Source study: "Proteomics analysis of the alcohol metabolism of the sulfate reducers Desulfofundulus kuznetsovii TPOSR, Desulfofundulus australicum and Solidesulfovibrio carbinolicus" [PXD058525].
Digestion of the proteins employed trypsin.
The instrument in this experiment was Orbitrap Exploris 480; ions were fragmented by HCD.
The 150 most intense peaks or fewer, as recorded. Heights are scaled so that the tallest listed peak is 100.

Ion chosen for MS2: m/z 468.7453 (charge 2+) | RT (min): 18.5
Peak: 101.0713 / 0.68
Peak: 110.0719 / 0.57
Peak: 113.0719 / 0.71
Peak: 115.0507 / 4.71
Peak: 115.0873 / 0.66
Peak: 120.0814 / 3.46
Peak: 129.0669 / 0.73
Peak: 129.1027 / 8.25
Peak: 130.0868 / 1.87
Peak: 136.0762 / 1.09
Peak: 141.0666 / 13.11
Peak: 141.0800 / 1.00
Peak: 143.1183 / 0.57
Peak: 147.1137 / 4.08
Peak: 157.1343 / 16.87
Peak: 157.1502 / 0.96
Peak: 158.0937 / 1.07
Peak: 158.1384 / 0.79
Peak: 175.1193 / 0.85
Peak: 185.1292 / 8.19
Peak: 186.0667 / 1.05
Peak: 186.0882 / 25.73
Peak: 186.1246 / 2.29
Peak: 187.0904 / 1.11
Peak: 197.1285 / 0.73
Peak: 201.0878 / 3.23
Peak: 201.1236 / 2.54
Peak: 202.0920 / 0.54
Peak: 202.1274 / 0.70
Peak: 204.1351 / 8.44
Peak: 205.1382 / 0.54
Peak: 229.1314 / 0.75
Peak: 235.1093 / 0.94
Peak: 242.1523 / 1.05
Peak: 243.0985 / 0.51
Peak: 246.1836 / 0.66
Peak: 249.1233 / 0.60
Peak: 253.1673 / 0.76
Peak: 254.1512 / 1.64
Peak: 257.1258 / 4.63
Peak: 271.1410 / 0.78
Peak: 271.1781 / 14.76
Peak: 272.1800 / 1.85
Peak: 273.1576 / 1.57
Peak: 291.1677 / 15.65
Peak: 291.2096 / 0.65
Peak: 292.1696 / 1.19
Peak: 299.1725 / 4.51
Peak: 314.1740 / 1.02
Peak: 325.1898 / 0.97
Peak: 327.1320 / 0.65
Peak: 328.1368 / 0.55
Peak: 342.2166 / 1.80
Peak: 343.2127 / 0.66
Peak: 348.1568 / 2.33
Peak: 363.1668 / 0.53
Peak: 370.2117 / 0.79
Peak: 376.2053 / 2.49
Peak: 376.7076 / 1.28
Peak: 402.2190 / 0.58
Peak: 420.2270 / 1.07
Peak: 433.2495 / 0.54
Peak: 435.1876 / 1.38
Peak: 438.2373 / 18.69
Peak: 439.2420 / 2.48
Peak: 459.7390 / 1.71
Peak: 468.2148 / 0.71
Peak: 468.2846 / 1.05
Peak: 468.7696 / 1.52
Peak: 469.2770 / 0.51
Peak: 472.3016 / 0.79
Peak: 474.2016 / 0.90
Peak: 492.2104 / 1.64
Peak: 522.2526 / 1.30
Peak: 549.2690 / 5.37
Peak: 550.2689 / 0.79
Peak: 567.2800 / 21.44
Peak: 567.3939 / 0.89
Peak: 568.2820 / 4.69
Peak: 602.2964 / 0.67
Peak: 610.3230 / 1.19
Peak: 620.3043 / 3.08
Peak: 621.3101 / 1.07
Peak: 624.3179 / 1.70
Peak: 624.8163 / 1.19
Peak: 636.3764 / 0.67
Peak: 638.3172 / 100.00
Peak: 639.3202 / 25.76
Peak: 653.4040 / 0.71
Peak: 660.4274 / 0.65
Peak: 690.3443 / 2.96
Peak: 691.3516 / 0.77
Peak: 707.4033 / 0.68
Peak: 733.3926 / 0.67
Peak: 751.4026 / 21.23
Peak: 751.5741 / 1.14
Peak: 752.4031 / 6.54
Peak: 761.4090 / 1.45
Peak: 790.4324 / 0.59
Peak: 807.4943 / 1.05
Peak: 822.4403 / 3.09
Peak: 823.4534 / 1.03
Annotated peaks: y1 +K (147.1137); y2 +G (204.1351); y3 +S (291.1677); y4 +F (438.2373); y5 +E (567.2800); y6 +A (638.3172); y7 +I (751.4026); y7++ (376.2053); y8 +A (822.4403); b2 +GG (115.0507); b3 +A (186.0882); b4 +I (299.1725); b5 +A (370.2117); y1-H2O (129.1027); y1-NH3 (130.0868); y2-H2O (186.1246); y3-H2O (273.1576); y4-H2O (420.2270); y5-H2O (549.2690); y6-H2O (620.3043); y7-H2O (733.3926); a3 (158.0937); a4 (271.1781); a5 (342.2166); precursor-H2O++ (459.7390); internal GA-CO (101.0713); internal GA (129.0669); internal AI-CO (157.1343); internal AI (185.1292); internal AE (201.0878); internal FS (235.1093); internal GAI (242.1523); internal IAE (314.1740); internal AEF (348.1568); internal AEFS (435.1876); immonium F (120.0814); internal AI-CO 13C (158.1384); b3 13C (187.0904); internal AE 13C (202.0920); y2 13C (205.1382); a4 13C (272.1800); y3 13C (292.1696); y7++ 13C (376.7076); y4 13C (439.2420); y5-H2O 13C (550.2689); y5 13C (568.2820); y6-H2O 13C (621.3101); y6 13C (639.3202); y7 13C (752.4031)
Match: GGAIAEFSGK
Confidence: 99%
PTMs: none | Monoisotopic mass: 935.4712 Da | Matched intensity: 85% | Cleavages seen: 8 of 9 | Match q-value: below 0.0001 | Protein match: Glutamine synthetase type III (C3Y92_15645, A0A4P6HNE3) | Protein positions: 116-125 | Precursor neutral mass: 935.476 Da